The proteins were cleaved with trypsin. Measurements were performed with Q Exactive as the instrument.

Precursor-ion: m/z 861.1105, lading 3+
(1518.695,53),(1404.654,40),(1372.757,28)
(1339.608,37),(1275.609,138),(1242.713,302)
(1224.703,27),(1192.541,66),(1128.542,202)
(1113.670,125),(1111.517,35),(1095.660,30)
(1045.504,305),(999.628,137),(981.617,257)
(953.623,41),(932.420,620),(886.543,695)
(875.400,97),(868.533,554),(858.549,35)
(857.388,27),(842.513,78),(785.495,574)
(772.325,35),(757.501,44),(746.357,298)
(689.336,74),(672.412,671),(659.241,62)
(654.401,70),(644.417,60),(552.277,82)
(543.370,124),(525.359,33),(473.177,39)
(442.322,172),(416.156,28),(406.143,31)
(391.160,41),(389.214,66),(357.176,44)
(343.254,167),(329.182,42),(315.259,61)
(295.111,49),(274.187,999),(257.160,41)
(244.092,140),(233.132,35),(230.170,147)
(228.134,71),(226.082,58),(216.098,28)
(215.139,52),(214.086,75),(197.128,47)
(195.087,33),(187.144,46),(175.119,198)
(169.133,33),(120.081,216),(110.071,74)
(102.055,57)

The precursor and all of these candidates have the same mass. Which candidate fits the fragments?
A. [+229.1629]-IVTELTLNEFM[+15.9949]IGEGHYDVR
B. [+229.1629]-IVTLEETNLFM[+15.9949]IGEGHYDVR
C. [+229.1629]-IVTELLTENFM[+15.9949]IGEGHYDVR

Option A, [+229.1629]-IVTELTLNEFM[+15.9949]IGEGHYDVR.

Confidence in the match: almost certain, 99%
Ions assigned: 102.055 = immonium E, 110.071 = immonium H, 120.081 = immonium F, 175.119 = y1, 187.144 = internal-LT-CO, 195.087 = internal-GH, 197.128 = internal-LT-H2O, 215.139 = internal-LT, 216.098 = internal-NE-CO, 226.082 = internal-NE-H2O, 228.134 = internal-LN, 230.170 = cleaved tag, 244.092 = internal-NE, 257.160 = y2-NH3, 274.187 = y2, 295.111 = internal-FM[+15.9949], 315.259 = a1, 329.182 = internal-TLN, 343.254 = b1, 357.176 = internal-LNE, 389.214 = y3, 391.160 = internal-NEF, 416.156 = internal-HYD, 442.322 = b2, 473.177 = internal-GHYD, 525.359 = b3-H2O, 543.370 = b3, 552.277 = y4, 644.417 = a4, 654.401 = b4-H2O, 672.412 = b4, 689.336 = y5, 746.357 = y6, 757.501 = a5, 785.495 = b5, 857.388 = y7-H2O, 858.549 = a6, 868.533 = b6-H2O, 875.400 = y7, 886.543 = b6, 932.420 = y8, 981.617 = b7-H2O, 999.628 = b7, 1045.504 = y9, 1095.660 = b8-H2O, 1111.517 = y19-NH3 2+, 1113.670 = b8, 1128.542 = y10-CH4SO, 1192.541 = y10, 1224.703 = b9-H2O, 1242.713 = b9, 1275.609 = y11-CH4SO, 1339.608 = y11, 1372.757 = b10-NH3, 1404.654 = y12-CH4SO, 1518.695 = y13-CH4SO